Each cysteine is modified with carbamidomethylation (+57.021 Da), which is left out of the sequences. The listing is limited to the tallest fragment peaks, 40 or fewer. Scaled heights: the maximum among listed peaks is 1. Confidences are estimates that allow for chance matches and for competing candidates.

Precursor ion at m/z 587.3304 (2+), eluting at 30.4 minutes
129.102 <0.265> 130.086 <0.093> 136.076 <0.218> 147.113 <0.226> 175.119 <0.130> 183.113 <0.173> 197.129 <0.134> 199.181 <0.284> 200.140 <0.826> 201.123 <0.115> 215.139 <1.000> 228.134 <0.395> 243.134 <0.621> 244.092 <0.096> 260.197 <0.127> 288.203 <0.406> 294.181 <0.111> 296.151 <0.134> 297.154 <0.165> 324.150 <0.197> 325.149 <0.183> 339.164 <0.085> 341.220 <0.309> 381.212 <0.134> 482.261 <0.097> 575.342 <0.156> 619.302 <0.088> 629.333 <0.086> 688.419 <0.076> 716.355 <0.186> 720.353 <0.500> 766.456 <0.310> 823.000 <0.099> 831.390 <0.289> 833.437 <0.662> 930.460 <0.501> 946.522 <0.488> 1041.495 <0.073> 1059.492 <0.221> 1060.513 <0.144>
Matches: {"NLLLTESDLR": 0.99}
PTMs: none | Elemental formula: C50H88N14O18 | Precursor error: +5.2 ppm | Intensity explained: 37% | Cleavages seen: 6 of 9 | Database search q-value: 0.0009 | Stretches of unproven order: N1-L2, E6-D8
Assignments: 175.119 [y1]; 200.140 [a2]; 228.134 [b2]; 288.203 [y2]; 341.220 [b3]; 619.302 [y5]; 720.353 [y6]; 833.437 [y7]; 946.522 [y8]

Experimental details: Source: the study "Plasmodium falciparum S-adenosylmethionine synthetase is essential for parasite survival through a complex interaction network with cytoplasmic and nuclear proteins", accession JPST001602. The sample: organism: Plasmodium falciparum; strain: NF54; extract: streptavidin pull-down of biotinylated proteins; method: nanoLC-MS/MS Orbitrap Exploris 480 DDA positive mode. Enzyme: trypsin. Fragmented by HCD.